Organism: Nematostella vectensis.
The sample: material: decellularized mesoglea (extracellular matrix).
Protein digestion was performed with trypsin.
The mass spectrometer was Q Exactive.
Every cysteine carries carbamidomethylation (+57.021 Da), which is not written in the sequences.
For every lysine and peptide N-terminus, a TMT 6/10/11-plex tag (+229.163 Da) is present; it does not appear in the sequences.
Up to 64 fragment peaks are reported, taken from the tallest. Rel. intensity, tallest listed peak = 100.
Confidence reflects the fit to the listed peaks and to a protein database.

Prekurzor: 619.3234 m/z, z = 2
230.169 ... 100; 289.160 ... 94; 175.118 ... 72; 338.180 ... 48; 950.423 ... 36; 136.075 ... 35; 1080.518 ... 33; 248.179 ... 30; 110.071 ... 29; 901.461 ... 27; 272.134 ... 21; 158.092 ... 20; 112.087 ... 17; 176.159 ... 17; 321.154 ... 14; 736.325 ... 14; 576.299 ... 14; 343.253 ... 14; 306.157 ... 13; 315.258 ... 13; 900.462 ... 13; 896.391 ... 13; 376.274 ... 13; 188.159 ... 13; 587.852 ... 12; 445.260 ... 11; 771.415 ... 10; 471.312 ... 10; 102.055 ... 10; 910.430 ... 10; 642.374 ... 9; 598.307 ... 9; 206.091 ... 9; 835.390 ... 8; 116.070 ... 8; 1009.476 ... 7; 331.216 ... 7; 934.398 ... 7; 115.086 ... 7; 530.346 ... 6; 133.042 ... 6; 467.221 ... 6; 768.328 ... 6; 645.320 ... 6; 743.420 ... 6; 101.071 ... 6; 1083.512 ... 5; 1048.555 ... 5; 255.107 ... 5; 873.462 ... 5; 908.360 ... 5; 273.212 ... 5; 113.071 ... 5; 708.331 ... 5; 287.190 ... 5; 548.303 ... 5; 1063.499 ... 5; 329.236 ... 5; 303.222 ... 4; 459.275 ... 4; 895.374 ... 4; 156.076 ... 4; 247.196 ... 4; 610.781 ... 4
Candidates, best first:
1) LQGNEEYR [99%]
Modified residues: only the fixed ones
Mass error: +1.7 ppm
Matched intensity: 42%
Bond coverage: 6 of 7
Stretches of unproven order: G3-N4
Assignments:
whole tag: 230.169
y1: 175.118
y2: 338.180
immonium Y: 136.075
y1-NH3: 158.092
immonium R-NH3: 112.087
y2-NH3: 321.154
b1: 343.253
a1: 315.258
b6: 900.462
b5: 771.415
b2: 471.312
immonium E: 102.055
b4: 642.374
y3: 467.221
a5: 743.420
immonium Q: 101.071
y7: 895.374